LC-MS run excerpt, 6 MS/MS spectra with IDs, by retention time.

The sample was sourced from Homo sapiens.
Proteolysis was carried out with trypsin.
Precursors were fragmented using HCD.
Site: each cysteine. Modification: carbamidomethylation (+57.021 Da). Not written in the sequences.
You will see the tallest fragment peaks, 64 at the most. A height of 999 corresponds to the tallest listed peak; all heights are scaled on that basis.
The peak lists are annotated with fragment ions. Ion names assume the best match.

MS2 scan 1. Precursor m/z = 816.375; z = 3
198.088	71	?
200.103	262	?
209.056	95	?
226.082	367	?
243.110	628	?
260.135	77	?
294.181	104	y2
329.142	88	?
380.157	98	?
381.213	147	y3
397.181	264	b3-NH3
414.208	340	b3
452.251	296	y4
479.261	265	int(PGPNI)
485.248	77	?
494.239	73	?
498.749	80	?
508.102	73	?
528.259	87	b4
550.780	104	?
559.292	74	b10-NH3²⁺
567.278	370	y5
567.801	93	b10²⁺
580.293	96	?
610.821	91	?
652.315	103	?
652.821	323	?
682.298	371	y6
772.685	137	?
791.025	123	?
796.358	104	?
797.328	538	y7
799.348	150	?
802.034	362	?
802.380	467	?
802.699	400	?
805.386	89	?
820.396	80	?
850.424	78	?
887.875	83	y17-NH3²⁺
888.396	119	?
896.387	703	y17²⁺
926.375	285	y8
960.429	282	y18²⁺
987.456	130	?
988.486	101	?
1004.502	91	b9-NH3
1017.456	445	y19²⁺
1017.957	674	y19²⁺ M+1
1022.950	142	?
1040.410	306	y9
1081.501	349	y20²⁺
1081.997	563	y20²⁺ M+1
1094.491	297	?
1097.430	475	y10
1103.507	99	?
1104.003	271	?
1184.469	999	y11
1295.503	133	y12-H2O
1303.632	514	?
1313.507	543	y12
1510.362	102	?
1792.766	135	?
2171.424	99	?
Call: [+43.0058]-NQKNKPGPNIESGNEDDDASFK
P(correct): 90%
Also possible: NQK[+43.0058]NKPGPNIESGNEDDDASFK [5%]
Localization is not certain.
Monoisotopic mass: 2446.0997 Da; Species: Homo sapiens

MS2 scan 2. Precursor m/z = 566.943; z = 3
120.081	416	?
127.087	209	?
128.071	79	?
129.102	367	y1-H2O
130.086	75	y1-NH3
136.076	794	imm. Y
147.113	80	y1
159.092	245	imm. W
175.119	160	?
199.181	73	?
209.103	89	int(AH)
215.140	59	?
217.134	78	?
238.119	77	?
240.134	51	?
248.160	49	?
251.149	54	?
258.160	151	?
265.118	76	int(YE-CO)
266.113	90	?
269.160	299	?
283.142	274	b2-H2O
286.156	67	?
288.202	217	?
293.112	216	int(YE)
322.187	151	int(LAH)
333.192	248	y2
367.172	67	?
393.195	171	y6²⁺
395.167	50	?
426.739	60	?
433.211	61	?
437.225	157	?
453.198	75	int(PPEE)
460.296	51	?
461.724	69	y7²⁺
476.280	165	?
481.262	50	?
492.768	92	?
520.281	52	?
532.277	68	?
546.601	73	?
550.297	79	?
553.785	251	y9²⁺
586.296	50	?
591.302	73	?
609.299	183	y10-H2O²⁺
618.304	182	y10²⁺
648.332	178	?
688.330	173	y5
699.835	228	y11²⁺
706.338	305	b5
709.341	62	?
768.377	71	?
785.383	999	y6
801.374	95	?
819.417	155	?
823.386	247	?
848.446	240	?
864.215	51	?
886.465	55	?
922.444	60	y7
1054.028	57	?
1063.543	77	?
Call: [+43.0058]-EKYELAHPPEEWK
P(correct): 99%
Monoisotopic mass: 1697.8049 Da; Species: Homo sapiens

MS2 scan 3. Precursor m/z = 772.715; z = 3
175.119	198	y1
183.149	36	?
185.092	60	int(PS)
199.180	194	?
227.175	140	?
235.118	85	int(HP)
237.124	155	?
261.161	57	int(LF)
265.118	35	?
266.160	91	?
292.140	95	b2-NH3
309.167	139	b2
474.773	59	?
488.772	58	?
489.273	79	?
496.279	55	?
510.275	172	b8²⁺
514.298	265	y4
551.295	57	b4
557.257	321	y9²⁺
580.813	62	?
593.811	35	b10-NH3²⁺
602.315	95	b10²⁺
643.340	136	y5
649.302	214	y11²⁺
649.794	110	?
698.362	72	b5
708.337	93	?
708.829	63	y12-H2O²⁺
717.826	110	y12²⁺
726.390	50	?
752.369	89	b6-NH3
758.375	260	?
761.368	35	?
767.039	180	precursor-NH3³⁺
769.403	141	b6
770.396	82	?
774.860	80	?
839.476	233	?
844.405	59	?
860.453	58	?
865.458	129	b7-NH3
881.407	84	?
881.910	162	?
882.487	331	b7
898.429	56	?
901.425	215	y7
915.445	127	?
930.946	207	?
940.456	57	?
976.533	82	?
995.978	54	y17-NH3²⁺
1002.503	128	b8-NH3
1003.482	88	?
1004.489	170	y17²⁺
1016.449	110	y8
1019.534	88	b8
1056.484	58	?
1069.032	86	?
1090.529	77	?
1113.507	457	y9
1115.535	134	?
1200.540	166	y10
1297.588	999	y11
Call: [+43.0058]-HKELFALHPSPDEEEPIER
P(correct): 99%
Monoisotopic mass: 2315.1182 Da; Species: Homo sapiens

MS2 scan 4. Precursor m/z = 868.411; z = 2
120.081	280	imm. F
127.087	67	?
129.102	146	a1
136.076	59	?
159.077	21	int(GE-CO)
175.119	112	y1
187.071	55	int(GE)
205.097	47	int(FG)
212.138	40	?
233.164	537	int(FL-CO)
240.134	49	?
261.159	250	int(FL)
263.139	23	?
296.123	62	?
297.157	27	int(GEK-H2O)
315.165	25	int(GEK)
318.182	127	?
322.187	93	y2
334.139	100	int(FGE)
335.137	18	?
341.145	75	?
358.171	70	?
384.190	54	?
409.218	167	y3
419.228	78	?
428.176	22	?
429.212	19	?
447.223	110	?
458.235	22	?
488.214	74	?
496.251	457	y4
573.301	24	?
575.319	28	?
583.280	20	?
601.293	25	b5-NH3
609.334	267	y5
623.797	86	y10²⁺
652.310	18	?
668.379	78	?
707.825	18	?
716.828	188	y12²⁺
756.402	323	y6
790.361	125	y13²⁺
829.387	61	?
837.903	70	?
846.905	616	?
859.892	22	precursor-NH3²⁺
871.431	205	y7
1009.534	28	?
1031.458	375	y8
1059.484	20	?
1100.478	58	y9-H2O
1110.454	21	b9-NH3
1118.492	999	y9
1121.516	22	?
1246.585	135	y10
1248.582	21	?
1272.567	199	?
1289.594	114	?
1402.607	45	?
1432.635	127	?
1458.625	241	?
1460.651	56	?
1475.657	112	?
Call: [+43.0058]-LFGEKSCDFLSSFR
P(correct): 85%
Also possible: LFGEK[+43.0058]SCDFLSSFR [10%]
Localization is not certain.
Monoisotopic mass: 1734.8036 Da; Species: Homo sapiens

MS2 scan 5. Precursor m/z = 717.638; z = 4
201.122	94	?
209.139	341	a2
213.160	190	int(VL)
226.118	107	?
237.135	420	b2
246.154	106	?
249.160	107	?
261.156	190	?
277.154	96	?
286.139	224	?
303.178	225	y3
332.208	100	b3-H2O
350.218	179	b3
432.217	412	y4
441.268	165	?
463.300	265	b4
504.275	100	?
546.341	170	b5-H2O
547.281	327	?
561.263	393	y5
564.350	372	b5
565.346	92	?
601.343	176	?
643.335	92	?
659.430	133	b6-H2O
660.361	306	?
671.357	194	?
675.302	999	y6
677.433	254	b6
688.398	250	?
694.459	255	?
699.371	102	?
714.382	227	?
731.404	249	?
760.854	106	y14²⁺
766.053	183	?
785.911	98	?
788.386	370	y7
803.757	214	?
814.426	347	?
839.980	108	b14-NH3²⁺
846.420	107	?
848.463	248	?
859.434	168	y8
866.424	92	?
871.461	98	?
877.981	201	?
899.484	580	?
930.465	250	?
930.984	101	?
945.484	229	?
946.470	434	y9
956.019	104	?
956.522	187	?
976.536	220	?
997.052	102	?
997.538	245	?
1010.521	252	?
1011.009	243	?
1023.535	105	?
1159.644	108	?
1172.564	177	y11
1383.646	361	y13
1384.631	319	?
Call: HVLLTIK[+43.0058]CLLIHPNPESALNEEAGR
P(correct): 99%
Monoisotopic mass: 2866.5123 Da; Species: Homo sapiens

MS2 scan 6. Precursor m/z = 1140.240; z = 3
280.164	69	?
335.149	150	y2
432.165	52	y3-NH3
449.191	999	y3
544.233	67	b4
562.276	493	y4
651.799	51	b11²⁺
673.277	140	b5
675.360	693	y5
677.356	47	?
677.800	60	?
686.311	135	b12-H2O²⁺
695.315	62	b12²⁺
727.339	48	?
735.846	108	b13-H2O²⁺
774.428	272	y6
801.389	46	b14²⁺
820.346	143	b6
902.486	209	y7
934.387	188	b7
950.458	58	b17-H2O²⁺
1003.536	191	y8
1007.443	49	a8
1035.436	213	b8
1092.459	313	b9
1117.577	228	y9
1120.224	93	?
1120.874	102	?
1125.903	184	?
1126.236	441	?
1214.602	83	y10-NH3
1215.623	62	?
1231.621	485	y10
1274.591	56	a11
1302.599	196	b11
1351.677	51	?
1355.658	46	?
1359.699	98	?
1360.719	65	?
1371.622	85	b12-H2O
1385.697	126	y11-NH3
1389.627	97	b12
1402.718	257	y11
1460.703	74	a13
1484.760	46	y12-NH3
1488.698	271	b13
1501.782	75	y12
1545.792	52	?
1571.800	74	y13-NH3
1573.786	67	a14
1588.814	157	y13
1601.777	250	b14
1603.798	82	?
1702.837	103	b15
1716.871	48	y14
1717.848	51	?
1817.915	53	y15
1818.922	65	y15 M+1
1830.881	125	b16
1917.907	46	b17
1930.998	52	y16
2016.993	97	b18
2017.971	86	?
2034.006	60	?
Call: REEEEFNTGPLSVLTQSVK[+43.0058]NNTQVLINCR
P(correct): 99%
Monoisotopic mass: 3417.6947 Da; Species: Homo sapiens